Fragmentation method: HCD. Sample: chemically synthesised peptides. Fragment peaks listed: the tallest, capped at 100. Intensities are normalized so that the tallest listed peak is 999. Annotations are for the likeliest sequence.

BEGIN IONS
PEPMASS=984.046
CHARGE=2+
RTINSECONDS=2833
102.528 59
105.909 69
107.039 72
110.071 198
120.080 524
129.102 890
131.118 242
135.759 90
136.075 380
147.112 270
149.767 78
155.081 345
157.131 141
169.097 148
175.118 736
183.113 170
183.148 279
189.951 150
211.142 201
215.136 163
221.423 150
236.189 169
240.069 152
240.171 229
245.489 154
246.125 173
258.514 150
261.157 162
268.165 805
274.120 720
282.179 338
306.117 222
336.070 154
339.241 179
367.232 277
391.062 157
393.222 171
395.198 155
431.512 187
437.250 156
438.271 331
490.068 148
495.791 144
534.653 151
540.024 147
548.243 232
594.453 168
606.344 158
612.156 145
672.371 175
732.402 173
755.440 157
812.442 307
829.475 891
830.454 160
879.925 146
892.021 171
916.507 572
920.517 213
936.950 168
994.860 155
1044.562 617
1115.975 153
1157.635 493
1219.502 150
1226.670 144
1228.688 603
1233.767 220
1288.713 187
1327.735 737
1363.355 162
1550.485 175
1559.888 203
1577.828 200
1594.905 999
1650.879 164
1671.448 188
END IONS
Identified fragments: 175.118: y1 +R, 393.222: y3 +AF, 732.402: y6 +PNK, 829.475: y7 +P, 916.507: y8 +S, 1044.562: y9 +Q, 1157.635: y10 +L, 1228.688: y11 +A, 1327.735: y12 +V, 1594.905: y15 +PGI, 274.120: b2 +LC[Carbamidomethyl], 812.442: y7-NH3, 246.125: a2, 268.165: internal PGI, 367.232: internal VPGI, 437.250: internal PPNK, 438.271: internal PGIVA, 120.080: imm. F
Ranked matches:
1. LC[Carbamidomethyl]VPGIVALQSPPNKAFR: 99%
Explained intensity: 46%
Cleavages seen: 11 of 17
Precursor neutral mass: 1966.077 Da
Residues the ladder does not order: L1-C2, P4-I6, P13-K15, A16-F17